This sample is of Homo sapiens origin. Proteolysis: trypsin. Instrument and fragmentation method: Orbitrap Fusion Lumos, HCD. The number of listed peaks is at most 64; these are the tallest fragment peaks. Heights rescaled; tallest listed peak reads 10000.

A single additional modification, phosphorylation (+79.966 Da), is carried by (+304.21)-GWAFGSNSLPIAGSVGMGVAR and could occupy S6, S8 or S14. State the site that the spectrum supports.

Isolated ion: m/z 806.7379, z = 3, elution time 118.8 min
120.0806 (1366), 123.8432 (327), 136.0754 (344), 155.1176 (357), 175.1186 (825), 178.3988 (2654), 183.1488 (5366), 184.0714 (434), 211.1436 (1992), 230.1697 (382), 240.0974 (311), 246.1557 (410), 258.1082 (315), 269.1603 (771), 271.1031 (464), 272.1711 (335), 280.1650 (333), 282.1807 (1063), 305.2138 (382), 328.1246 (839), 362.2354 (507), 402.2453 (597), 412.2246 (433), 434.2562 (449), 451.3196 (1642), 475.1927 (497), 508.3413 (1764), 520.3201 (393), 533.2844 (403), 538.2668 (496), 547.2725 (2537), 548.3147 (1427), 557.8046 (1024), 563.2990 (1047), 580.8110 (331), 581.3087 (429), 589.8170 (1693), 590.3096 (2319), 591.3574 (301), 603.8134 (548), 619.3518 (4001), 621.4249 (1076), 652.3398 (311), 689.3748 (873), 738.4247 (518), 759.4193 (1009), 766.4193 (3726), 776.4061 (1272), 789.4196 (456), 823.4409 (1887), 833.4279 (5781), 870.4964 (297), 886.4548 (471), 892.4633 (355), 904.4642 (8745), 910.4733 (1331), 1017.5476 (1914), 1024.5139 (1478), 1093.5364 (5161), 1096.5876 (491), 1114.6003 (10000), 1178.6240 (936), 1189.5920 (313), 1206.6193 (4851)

Placement on S8 fits b6 at 910.4733 and b7 at 1024.5139; placement on S6 does not. The site that agrees with y9 at 833.4279, y10 at 904.4642 and y12 at 1114.6003 is S8 and not S14. (+304.21)-GWAFGSNS(+79.97)LPIAGSVGMGVAR, modified at S8.

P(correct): 99%
Peak labels: imm. F 120.0806 | y1 175.1186 | int. LP-CO 183.1488 | int. LP 211.1436 | y2 246.1557 | int. PIA 282.1807 | whole tag 305.2138 | b1 362.2354 | y4 402.2453 | a2 520.3201 | y5 533.2844 | b2 548.3147 | y12^2+ 557.8046 | y6 590.3096 | a3 591.3574 | b3 619.3518 | y7 689.3748 | a4 738.4247 | b4 766.4193 | y8 776.4061 | b5 823.4409 | y9 833.4279 | y10-H2O 886.4548 | b6-H2O 892.4633 | y10 904.4642 | b6 910.4733 | y11 1017.5476 | b7 1024.5139 | b8-H3PO4 1093.5364 | y12-H2O 1096.5876 | y12 1114.6003 | b9-H3PO4 1206.6193